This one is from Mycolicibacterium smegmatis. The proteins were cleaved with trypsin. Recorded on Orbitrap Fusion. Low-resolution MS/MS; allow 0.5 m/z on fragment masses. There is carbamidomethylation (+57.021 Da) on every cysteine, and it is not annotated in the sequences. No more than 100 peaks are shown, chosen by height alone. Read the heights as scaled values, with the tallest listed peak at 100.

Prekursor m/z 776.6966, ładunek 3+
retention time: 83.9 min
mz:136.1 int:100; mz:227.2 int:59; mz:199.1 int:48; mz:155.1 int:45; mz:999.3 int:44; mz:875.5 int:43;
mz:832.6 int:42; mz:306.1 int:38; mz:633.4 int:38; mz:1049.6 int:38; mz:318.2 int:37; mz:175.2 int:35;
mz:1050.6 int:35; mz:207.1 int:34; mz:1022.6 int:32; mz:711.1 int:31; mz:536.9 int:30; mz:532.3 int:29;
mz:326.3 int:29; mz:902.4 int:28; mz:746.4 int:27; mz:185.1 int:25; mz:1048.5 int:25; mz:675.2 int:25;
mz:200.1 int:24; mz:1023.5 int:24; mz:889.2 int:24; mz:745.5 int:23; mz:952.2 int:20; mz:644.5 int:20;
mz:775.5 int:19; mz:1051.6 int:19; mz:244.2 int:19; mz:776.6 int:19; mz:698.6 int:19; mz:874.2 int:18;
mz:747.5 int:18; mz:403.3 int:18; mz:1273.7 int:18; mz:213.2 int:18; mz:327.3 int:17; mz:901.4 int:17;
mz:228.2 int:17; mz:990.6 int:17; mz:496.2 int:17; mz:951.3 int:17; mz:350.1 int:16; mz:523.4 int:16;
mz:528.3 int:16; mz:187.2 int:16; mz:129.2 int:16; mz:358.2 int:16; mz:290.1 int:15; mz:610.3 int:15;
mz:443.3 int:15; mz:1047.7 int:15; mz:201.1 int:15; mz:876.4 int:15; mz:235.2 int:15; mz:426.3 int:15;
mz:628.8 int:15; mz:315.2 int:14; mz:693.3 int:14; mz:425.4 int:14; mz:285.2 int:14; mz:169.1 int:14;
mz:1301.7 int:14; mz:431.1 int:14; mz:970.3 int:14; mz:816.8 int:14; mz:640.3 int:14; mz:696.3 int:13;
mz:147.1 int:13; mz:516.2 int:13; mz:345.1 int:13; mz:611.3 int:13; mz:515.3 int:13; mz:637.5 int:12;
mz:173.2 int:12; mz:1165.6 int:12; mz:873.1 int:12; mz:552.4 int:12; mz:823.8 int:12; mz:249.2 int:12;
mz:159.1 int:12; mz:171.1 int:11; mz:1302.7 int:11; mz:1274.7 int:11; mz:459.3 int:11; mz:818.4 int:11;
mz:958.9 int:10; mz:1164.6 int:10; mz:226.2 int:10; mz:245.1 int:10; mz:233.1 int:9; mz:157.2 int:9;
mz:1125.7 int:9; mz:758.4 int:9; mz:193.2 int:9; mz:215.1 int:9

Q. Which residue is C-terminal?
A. The residue is arginine (R).

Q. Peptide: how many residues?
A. The peptide has 20 residues.

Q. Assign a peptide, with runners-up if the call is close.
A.
1) YAPGYLNEFGGHFEITPEMR	99%

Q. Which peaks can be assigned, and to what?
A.
  136.1 imm. Y
  157.2 y1-H2O
  175.2 y1
  207.1 a2
  235.2 b2
  306.1 y2
  532.3 y4
  633.4 y5
  637.5 y11++
  711.1 y12++
  746.4 y6
  832.6 y14++
  875.5 y7
  876.4 y7 isotope
  889.2 y15++
  999.3 y17++
  1022.6 y8
  1023.5 y8 isotope
  1047.7 y18++